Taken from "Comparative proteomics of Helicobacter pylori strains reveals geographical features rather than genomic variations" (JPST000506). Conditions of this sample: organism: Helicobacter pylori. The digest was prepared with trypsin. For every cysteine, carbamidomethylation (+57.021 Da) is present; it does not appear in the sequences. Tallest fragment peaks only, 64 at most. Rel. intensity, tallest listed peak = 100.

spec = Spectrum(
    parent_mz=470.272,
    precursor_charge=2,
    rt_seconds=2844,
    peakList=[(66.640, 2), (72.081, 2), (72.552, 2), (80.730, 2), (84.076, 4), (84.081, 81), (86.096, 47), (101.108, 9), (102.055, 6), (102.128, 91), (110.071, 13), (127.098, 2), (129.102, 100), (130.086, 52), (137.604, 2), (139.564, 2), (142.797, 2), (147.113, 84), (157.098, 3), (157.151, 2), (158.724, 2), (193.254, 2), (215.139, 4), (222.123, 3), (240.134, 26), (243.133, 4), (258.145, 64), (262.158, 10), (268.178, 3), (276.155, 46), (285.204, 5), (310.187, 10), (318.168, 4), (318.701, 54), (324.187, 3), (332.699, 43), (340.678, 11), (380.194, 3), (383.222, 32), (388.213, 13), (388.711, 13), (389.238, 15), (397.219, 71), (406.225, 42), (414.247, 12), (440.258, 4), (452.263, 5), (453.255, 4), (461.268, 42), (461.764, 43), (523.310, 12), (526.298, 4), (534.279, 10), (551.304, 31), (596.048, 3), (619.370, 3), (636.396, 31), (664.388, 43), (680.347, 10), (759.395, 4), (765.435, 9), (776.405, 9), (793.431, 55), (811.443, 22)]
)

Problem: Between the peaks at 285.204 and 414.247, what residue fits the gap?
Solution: gap=129.043; residue=glutamate (E); residue mass=129.043

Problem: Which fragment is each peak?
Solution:
| m/z | ion |
|---|---|
| 147.113 | y1+ |
| 276.155 | y2+ |
| 389.238 | y3+ |
| 526.298 | y4+ |
| 811.443 | y6+ |
| 406.225 | y6++ |
| 285.204 | b2+ |
| 414.247 | b3+ |
| 551.304 | b4+ |
| 664.388 | b5+ |
| 332.699 | b5++ |
| 793.431 | b6+ |
| 397.219 | b6++ |
| 129.102 | y1-H2O+ |
| 130.086 | y1-NH3+ |
| 258.145 | y2-H2O+ |
| 268.178 | b2-NH3+ |
| 534.279 | b4-NH3+ |
| 324.187 | b5-NH3++ |
| 776.405 | b6-NH3+ |
| 388.213 | b6-H2O++ |
| 388.711 | b6-NH3++ |
| 101.108 | a1+ |
| 523.310 | a4+ |
| 636.396 | a5+ |
| 765.435 | a6+ |
| 461.268 | precursor-H2O++ |
| 461.764 | precursor-NH3++ |
| 215.139 | int LE-CO |
| 243.133 | int LE |
| 380.194 | int EHL |
| 84.081 | imm(K-NH3) |
| 86.096 | imm(L/I) |
| 102.055 | imm(E) |
| 110.071 | imm(H) |

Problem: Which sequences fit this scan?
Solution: KREHLEK (almost certain)